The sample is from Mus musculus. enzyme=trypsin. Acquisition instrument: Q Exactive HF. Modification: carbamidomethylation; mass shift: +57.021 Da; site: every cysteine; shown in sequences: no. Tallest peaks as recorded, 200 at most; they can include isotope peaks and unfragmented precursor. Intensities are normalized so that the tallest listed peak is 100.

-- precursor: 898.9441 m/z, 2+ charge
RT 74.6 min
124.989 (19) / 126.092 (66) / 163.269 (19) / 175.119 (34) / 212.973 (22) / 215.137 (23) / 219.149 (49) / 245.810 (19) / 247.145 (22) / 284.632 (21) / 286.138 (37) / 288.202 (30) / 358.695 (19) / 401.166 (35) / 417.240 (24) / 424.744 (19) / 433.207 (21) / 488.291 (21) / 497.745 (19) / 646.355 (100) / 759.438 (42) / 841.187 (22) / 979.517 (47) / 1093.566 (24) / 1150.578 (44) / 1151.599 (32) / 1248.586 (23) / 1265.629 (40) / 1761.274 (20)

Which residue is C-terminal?
Arginine, written R.

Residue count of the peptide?
It contains 16 residues.

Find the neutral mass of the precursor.
M = (m/z − 1.00728) × 2 = 1795.874 Da.

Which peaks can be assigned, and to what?
126.09 [immonium K(ac)-NH3], 175.12 [y1], 219.15 [a2], 247.15 [b2], 286.14 [internal DK(ac)], 288.20 [y2], 401.17 [internal DK(ac)D], 417.24 [y3], 433.21 [internal FDK(ac)], 488.29 [y4], 646.36 [y6], 759.44 [y7], 979.52 [y9], 1093.57 [y10], 1150.58 [y11], 1248.59 [y12-NH3], 1265.63 [y12]

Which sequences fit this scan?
{"VFDK(ac)DGNGYISAAELR": 0.99}

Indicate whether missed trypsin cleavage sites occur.
None present.

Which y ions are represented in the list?
y1, y2, y3, y4, y6, y7, y9, y10, y11 and y12.

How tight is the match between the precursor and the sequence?
The calculated value is m/z 898.9443, and the resulting error is -0.2 ppm.